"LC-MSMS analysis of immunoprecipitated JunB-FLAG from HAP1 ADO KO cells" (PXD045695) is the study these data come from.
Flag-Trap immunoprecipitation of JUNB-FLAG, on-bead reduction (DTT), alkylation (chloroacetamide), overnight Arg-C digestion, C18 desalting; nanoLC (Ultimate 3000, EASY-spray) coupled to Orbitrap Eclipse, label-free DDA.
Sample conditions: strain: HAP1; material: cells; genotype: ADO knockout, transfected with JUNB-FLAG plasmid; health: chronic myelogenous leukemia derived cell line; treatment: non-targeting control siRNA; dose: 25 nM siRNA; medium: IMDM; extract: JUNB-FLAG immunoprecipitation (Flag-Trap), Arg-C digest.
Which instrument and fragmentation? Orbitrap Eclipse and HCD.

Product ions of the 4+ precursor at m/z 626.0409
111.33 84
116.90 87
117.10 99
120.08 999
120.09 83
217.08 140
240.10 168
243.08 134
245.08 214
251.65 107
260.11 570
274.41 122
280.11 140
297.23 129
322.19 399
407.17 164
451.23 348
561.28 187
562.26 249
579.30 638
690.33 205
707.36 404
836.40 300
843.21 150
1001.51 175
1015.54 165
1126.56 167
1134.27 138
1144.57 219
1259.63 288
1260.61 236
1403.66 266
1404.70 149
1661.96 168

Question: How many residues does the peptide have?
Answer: 20 residues.

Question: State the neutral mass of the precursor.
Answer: 2500.134 Da, calculated as (m/z − 1.00728) × 4.

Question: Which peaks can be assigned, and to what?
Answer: 120.08 [imm. F], 579.30 [y4], 260.11 [b2], 707.36 [y5], 322.19 [y2], 451.23 [y3], 836.40 [y6], 1259.63 [b10], 1403.66 [b12], 245.08 [internal ED], 690.33 [y5-17], 561.28 [y4-18], 1015.54 [b8], 217.08 [internal ED-28]

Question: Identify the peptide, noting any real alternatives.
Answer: VC[Carbamidomethyl]FPERILEDSGFDEQQEFR
Probability: 99%
Next best: none in contention

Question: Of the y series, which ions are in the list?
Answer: y2, y3, y4, y5 and y6.

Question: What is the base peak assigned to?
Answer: Peak at m/z 120.08, assigned imm. F: the immonium ion of phenylalanine.